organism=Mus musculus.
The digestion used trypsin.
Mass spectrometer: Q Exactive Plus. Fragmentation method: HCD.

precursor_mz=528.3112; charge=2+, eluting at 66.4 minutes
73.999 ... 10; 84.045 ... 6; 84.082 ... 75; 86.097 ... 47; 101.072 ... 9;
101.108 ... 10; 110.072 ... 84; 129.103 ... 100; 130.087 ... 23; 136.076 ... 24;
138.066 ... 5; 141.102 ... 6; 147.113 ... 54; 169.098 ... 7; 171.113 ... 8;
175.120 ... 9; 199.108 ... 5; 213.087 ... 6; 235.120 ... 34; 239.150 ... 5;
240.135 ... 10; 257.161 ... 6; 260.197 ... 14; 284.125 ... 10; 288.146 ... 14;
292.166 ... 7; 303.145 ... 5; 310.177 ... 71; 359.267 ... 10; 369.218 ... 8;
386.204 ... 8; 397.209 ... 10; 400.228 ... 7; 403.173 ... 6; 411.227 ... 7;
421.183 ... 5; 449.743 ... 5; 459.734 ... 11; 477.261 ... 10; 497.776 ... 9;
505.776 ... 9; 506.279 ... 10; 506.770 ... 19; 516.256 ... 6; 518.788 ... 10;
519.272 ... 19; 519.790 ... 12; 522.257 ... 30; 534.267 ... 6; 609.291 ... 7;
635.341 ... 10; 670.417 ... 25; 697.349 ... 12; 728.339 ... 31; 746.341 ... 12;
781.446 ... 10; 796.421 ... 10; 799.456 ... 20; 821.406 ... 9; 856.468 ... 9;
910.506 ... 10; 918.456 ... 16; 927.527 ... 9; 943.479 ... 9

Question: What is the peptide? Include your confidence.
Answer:
- KQEPVDVLK, confident, 99%

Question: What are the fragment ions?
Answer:
y1: 147.113
y2: 260.197
y3: 359.267
y6: 670.417
y7: 799.456
y7^2+: 400.228
b2: 257.161
b3: 386.204
b6: 697.349
b7: 796.421
y1-18: 129.103
y1-17: 130.087
y7-18: 781.446
b2-18: 239.150
b2-17: 240.135
a1: 101.108
int PVDV: 411.227
immonium E-18: 84.045
immonium K-17: 84.082
immonium L/I: 86.097
immonium Q: 101.072

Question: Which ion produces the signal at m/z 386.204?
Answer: For m/z 386.204, the assignment is b3: the first 3 residues (KQE), charge 1+.

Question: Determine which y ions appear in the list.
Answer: y1, y2, y3, y6 and y7.